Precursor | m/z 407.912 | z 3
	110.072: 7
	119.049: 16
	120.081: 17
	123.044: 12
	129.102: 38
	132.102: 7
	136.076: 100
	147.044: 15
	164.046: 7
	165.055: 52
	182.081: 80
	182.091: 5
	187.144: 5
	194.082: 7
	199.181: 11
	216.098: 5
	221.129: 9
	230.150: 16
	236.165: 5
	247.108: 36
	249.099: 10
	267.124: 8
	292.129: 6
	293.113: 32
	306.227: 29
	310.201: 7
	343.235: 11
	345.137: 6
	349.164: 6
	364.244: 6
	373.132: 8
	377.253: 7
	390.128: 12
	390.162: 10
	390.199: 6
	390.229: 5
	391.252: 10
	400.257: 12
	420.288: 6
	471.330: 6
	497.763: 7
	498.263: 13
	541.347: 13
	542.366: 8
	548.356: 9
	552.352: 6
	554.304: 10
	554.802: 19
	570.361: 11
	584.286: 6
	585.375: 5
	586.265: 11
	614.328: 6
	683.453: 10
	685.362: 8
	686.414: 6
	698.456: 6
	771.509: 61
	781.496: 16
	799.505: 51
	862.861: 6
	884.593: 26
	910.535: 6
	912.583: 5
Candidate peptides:
#1 TKLKNTLIQY | firm, 99%
Calculated monoisotopic mass: 1220.7129 Da | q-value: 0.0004 | Source protein: StAR-related lipid transfer protein 4 (STARD4, Q96DR4) | Position in protein: 12-21 | Order not shown by the fragments: T1-K2
Assignments:
ion	m/z
imm Y	136.076
y1	182.081
a7	771.509
b7	799.505
y2-NH3	293.113
a8	884.593
b2	230.150
b7-H2O	781.496
b7^2+	400.257
b3	343.235
b7-H2O^2+	391.252
b6	686.414
b4	471.330
y2-H2O	292.129
b5	585.375
b8	912.583
b4^2+	236.165

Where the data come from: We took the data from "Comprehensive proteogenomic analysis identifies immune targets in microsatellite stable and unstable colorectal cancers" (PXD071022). Biological source: Homo sapiens. Sample conditions: material: primary tumor tissue (colon); clinical group: colorectal adenocarcinoma; extract: HLA class I peptides (W6/32 immunoprecipitation). The spectra come from peptides that were not subjected to protease digestion. These spectra were measured on Orbitrap Ascend.